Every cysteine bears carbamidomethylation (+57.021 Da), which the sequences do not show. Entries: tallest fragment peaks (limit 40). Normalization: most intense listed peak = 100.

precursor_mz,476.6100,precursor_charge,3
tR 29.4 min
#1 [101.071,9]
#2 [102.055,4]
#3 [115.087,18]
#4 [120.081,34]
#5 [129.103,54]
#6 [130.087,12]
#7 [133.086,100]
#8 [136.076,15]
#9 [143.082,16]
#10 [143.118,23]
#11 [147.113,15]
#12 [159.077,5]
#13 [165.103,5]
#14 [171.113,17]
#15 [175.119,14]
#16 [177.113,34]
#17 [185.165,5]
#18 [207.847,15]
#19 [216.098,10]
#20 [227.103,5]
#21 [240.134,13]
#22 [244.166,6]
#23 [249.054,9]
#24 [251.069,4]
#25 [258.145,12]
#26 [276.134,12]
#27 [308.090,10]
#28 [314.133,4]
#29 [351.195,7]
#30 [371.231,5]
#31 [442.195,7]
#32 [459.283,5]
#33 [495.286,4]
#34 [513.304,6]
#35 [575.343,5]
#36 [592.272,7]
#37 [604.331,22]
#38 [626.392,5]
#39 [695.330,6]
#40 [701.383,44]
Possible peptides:
* AAEKILTPESQLK | 0.99
Modified residues: none; Calculated mass: 1426.8031 Da; Intensity explained: 38%; Backbone bonds with an ion: 6 of 12; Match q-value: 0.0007; Protein's organism: Saccharomyces cerevisiae; Residues the ladder does not order: E3-I5, E9-L12
Fragment assignments: 101.071 [imm(Q)]; 102.055 [imm(E)]; 115.087 [a2]; 129.103 [y1-H2O]; 130.087 [y1-NH3]; 143.082 [b2]; 147.113 [y1]; 314.133 [PES internal]; 351.195 [y6^2]; 371.231 [y3-NH3]; 442.195 [PESQ internal]; 513.304 [b5]; 604.331 [y5]; 626.392 [b6]; 701.383 [y6]

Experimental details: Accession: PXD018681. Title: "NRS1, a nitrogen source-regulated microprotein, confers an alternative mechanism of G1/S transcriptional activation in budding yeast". Sample species: Saccharomyces cerevisiae. Protein digestion was performed with trypsin. Data acquired on Q Exactive HF.